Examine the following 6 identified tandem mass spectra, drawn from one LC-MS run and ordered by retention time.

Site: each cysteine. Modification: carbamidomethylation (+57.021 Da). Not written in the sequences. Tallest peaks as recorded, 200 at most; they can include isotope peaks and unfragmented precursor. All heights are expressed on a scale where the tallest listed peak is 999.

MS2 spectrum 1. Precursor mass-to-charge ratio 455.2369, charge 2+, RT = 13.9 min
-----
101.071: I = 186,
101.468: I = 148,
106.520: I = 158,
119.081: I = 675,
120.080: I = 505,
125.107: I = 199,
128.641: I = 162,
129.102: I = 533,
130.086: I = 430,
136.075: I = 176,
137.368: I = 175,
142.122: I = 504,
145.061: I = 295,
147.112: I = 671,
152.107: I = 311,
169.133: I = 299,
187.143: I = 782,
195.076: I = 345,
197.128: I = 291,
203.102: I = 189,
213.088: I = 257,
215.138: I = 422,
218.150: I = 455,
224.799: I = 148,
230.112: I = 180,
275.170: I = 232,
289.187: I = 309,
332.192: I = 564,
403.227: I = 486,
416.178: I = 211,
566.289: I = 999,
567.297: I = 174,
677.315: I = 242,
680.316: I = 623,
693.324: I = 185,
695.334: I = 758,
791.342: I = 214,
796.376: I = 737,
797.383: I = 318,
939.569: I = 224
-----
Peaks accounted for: 147.112 (y1 +K) | 218.150 (y2 +A) | 275.170 (y3 +G) | 332.192 (y4 +G) | 403.227 (y5 +A) | 566.289 (y6 +Y) | 695.334 (y7 +E) | 796.376 (y8 +T) | 215.138 (b2 +LT) | 129.102 (y1-H2O) | 130.086 (y1-NH3) | 677.315 (y7-H2O) | 197.128 (b2-H2O) | 187.143 (a2) | 136.075 (Y immonium) | 567.297 (y6 isotope) | 797.383 (y8 isotope)
Peptide candidates:
  LTEYAGGAK (99%)

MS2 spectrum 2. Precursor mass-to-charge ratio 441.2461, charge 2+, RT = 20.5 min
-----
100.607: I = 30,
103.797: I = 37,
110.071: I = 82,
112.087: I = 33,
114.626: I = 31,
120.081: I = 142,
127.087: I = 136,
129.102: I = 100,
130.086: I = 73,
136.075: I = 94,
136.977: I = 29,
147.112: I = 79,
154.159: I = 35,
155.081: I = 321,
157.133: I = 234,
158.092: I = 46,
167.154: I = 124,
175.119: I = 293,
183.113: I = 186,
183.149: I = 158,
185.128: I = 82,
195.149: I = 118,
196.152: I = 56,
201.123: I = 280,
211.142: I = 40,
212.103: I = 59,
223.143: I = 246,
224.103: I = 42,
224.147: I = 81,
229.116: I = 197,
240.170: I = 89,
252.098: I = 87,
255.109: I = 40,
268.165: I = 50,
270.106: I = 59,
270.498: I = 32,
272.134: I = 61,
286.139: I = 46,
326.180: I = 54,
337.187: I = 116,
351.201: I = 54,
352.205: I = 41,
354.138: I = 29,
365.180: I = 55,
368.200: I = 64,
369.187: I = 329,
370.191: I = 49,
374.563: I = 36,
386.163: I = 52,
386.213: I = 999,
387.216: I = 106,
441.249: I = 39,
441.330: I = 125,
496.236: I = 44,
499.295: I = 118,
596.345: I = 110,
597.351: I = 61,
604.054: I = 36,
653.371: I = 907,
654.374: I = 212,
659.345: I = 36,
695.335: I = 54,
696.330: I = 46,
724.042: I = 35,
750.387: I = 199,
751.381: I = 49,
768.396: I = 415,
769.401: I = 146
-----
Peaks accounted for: 175.119 (y1 +R) | 386.213 (y3 +PN) | 499.295 (y4 +I) | 596.345 (y5 +P) | 653.371 (y6 +G) | 768.396 (y7 +D) | 229.116 (b2 +ID) | 286.139 (b3 +G) | 158.092 (y1-NH3) | 272.134 (y2-NH3) | 368.200 (y3-H2O) | 369.187 (y3-NH3) | 750.387 (y7-H2O) | 751.381 (y7-NH3) | 365.180 (b4-H2O) | 201.123 (a2) | 127.087 (int GP-CO) | 155.081 (int GP) | 183.149 (int PI-CO) | 211.142 (int PI) | 212.103 (int PN) | 268.165 (int GPI) | 270.106 (int DGP) | 112.087 (R-NH3 immonium) | 370.191 (y3-NH3 isotope) | 387.216 (y3 isotope) | 597.351 (y5 isotope) | 654.374 (y6 isotope) | 769.401 (y7 isotope)
Peptide candidates:
  IDGPIPNR (99%)

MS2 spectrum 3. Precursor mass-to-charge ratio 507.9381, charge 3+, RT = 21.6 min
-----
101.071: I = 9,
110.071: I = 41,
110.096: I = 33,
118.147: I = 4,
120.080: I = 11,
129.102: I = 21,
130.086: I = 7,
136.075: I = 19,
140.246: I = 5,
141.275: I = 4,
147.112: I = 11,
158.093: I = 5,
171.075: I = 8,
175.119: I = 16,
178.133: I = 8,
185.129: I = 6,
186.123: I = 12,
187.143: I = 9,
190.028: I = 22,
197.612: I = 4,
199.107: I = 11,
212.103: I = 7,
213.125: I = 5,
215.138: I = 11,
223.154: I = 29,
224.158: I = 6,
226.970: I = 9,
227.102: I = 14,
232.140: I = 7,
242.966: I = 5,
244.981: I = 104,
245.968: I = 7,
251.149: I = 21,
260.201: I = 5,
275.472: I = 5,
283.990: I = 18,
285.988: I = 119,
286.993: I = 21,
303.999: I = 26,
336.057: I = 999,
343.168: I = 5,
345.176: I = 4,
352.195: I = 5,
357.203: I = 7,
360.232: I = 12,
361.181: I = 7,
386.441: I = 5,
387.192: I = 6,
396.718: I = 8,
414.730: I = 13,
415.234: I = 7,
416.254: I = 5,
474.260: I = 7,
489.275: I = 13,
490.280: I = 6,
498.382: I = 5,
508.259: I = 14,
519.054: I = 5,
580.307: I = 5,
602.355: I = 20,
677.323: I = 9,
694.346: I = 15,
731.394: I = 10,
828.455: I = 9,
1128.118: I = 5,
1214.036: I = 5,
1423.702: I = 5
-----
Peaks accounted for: 147.112 (y1 +K) | 360.232 (y3 +GR) | 489.275 (y4 +E) | 602.355 (y5 +L) | 731.394 (y6 +E) | 828.455 (y7 +P) | 414.730 (y7 2+) | 251.149 (b2 +HI) | 352.195 (b3 +T) | 580.307 (b5 +ID) | 694.346 (b6 +N) | 129.102 (y1-H2O) | 130.086 (y1-NH3) | 357.203 (y6-H2O 2+) | 677.323 (b6-NH3) | 387.192 (b7-H2O 2+) | 223.154 (a2) | 110.071 (H immonium) | 224.158 (a2 isotope) | 415.234 (y7 2+ isotope) | 490.280 (y4 isotope)
Peptide candidates:
  HITIDNPELEGRK (90%)

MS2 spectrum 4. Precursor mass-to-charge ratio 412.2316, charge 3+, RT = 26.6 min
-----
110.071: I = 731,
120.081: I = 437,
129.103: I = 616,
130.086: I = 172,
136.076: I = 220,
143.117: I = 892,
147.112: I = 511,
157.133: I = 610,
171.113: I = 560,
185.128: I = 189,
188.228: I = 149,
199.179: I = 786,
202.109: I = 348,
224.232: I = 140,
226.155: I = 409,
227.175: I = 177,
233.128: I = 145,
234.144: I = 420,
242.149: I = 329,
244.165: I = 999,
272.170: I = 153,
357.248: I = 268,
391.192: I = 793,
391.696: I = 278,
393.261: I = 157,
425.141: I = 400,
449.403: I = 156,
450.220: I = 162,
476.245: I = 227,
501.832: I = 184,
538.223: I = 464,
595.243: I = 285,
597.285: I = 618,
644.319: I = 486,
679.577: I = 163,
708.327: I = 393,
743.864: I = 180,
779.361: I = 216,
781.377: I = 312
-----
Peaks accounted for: 147.112 (y1 +K) | 244.165 (y2 +P) | 357.248 (y3 +I) | 644.319 (y6 +GDD) | 781.377 (y7 +H) | 391.192 (y7 2+) | 476.245 (y9 2+ +GI) | 171.113 (b2 +VA) | 129.103 (y1-H2O) | 130.086 (y1-NH3) | 226.155 (y2-H2O) | 143.117 (a2) | 157.133 (int AI-CO) | 185.128 (int AI) | 242.149 (int AIG) | 425.141 (int HGDD) | 110.071 (H immonium) | 391.696 (y7 2+ isotope)
Peptide candidates:
  VAIGIHGDDIPK (99%)

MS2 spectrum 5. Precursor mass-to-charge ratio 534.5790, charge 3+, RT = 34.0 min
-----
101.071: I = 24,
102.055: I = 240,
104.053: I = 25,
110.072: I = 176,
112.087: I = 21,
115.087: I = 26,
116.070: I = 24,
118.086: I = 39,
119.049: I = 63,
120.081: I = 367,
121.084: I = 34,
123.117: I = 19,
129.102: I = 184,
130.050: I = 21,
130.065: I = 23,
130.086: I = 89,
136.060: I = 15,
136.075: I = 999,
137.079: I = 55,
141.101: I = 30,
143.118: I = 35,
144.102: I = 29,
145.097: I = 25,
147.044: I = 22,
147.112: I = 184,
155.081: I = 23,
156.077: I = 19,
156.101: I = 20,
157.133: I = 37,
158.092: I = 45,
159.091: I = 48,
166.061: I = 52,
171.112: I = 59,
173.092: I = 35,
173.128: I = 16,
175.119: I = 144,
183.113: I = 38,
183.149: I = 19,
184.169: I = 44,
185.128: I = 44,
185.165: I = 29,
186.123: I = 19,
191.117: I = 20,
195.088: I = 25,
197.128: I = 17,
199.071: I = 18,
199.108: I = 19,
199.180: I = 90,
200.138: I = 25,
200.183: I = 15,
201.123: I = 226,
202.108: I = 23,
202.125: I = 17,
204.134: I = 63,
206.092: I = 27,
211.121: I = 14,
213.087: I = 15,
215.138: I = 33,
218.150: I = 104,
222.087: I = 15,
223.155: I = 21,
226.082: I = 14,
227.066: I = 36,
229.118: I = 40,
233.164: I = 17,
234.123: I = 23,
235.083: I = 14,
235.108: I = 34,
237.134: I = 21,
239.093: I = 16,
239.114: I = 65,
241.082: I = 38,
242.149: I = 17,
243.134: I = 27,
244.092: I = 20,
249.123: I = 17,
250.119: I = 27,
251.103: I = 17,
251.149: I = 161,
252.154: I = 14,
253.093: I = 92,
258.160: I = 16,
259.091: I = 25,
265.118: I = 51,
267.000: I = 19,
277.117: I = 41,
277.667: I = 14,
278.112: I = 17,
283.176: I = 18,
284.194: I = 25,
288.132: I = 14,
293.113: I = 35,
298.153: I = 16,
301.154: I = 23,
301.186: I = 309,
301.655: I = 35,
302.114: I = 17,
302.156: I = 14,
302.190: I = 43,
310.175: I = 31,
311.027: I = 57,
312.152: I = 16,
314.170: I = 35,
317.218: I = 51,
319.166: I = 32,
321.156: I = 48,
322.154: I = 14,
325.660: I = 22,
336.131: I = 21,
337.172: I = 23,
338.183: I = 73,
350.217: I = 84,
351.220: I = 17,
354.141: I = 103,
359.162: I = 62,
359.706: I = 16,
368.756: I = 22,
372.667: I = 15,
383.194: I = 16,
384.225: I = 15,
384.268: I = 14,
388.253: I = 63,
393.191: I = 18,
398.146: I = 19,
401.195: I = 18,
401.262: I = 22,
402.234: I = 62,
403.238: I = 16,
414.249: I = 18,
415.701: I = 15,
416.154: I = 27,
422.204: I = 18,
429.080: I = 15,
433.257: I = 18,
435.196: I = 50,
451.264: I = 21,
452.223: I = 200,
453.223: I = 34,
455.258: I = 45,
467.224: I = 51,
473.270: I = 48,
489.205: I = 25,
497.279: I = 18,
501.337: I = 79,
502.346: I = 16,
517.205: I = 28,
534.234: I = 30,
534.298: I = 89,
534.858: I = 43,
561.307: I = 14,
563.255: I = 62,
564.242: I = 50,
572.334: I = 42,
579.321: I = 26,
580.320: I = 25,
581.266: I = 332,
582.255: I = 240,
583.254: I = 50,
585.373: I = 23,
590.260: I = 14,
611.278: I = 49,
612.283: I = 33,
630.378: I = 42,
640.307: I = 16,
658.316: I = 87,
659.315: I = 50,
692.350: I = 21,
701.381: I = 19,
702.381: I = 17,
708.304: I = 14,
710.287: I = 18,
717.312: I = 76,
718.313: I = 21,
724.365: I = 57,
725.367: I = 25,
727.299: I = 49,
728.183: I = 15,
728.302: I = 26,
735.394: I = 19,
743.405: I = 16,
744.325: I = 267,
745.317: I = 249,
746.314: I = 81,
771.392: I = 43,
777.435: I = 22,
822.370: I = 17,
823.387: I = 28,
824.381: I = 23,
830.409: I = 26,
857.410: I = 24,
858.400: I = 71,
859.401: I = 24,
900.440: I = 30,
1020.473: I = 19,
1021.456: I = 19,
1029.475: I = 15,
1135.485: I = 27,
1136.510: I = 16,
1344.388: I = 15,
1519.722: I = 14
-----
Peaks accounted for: 175.119 (y1 +R) | 338.183 (y2 +Y) | 452.223 (y3 +N) | 581.266 (y4 +E) | 744.325 (y5 +Y) | 372.667 (y5 2+) | 857.410 (y6 +L) | 1020.473 (y7 +Y) | 1135.485 (y8 +D) | 229.118 (b2 +DL) | 467.224 (b4 +TH) | 582.255 (b5 +D) | 745.317 (b6 +Y) | 858.400 (b7 +L) | 1021.456 (b8 +Y) | 158.092 (y1-NH3) | 321.156 (y2-NH3) | 435.196 (y3-NH3) | 563.255 (y4-H2O) | 312.152 (b3-H2O) | 564.242 (b5-H2O) | 727.299 (b6-H2O) | 201.123 (a2) | 197.128 (int LT-H2O) | 211.121 (int TH-CO) | 215.138 (int LT) | 226.082 (int EN-H2O) | 239.114 (int TH) | 244.092 (int EN) | 250.119 (int NY-CO) | 253.093 (int HD) | 265.118 (int YE-CO) | 278.112 (int NY) | 293.113 (int YE) | 336.131 (int THD-H2O) | 354.141 (int THD) | 416.154 (int HDY) | 517.205 (int THDY) | 102.055 (E immonium) | 110.072 (H immonium) | 112.087 (R-NH3 immonium) | 136.075 (Y immonium) | 137.079 (Y immonium isotope) | 202.125 (a2 isotope) | 453.223 (y3 isotope) | 583.254 (b5 isotope) | 728.302 (b6-H2O isotope) | 746.314 (b6 isotope) | 859.401 (b7 isotope)
Peptide candidates:
  DLTHDYLYENYR (99%)

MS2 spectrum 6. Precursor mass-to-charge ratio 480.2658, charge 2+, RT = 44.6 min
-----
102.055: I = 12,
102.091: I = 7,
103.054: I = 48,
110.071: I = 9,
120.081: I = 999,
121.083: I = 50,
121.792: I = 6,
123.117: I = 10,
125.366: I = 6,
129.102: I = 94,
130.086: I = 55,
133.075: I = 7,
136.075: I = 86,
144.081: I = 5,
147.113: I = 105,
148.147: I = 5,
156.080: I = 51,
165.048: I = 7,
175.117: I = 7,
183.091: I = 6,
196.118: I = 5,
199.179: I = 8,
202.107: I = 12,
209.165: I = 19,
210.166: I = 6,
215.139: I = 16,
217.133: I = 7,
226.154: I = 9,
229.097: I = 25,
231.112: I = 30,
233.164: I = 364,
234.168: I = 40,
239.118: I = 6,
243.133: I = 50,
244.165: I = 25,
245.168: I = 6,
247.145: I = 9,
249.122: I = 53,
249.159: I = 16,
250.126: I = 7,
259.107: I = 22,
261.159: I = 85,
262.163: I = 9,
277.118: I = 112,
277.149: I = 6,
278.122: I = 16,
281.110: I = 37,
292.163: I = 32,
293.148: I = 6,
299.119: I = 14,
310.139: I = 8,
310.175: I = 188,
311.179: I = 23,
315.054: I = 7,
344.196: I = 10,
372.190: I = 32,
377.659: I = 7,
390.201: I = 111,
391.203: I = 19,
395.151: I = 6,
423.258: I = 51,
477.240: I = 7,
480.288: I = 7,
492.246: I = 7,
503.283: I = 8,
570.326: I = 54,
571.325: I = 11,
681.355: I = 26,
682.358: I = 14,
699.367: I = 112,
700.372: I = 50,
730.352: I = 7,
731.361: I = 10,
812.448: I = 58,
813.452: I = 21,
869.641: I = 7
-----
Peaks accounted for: 147.113 (y1 +K) | 310.175 (y2 +Y) | 423.258 (y3 +L) | 570.326 (y4 +F) | 699.367 (y5 +E) | 812.448 (y6 +L) | 261.159 (b2 +FL) | 390.201 (b3 +E) | 129.102 (y1-H2O) | 130.086 (y1-NH3) | 292.163 (y2-H2O) | 293.148 (y2-NH3) | 681.355 (y5-H2O) | 372.190 (b3-H2O) | 233.164 (a2) | 215.139 (int LE-CO) | 243.133 (int LE) | 249.122 (int EF-CO) | 259.107 (int EF-H2O) | 277.118 (int EF) | 503.283 (int LEFL) | 102.055 (E immonium) | 120.081 (F immonium) | 136.075 (Y immonium) | 121.083 (F immonium isotope) | 234.168 (a2 isotope) | 250.126 (int EF-CO isotope) | 262.163 (b2 isotope) | 278.122 (int EF isotope) | 311.179 (y2 isotope) | 391.203 (b3 isotope) | 571.325 (y4 isotope) | 682.358 (y5-H2O isotope) | 700.372 (y5 isotope) | 813.452 (y6 isotope)
Peptide candidates:
  FLEFLYK (99%)

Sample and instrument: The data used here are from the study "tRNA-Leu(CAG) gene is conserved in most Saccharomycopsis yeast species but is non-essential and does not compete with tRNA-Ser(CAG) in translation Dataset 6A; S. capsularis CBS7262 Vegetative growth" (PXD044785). Taxon: Saccharomycopsis capsularis. Sample details: strain: CBS7262; material: cells; time: vegetative growth, 3 days; medium: YPD agar. Proteolytic enzyme: trypsin. Tandem mass spectra were obtained on Q Exactive by means of HCD fragmentation.